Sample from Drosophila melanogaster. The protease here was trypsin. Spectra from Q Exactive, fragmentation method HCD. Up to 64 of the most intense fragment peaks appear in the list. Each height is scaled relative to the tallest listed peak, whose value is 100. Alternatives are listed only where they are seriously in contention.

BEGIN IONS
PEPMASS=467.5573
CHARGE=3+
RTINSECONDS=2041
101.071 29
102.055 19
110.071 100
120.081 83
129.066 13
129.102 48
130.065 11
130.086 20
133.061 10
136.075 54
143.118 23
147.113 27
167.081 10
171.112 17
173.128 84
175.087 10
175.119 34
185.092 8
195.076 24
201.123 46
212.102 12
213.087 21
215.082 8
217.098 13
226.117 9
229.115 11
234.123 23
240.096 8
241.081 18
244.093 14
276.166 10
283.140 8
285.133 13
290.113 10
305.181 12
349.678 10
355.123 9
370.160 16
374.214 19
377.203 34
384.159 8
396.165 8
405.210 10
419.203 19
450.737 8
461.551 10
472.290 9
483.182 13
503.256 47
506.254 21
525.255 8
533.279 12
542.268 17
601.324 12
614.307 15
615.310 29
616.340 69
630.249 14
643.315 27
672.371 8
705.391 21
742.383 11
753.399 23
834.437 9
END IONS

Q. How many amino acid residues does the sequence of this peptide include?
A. It contains 11 residues.

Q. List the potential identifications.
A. QEDQFHLEQAR
Confidence: confident, 99%

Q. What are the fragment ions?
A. a1 = 101.071, imm E = 102.055, imm H = 110.071, imm F = 120.081, y1 = 175.119, b2-H2O = 240.096, b2-NH3 = 241.081, b3-H2O = 355.123, y3 = 374.214, y6 2+ = 377.203, b6-H2O 2+ = 384.159, y7 2+ = 450.737, p-H2O 3+ = 461.551, b4-H2O = 483.182, y4 = 503.256, y8-NH3 2+ = 506.254, y5 = 616.340, b5-H2O = 630.249, y6 = 753.399

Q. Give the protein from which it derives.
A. Splicing factor Cactin (cactin, Q9VR99), residues 256 to 266; it is shared, with other genes numbering 2.

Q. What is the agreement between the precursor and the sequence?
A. A theoretical m/z of 467.5566 puts the error at +1.4 ppm.

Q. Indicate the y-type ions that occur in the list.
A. y1, y3, y4, y5, y6 and y7.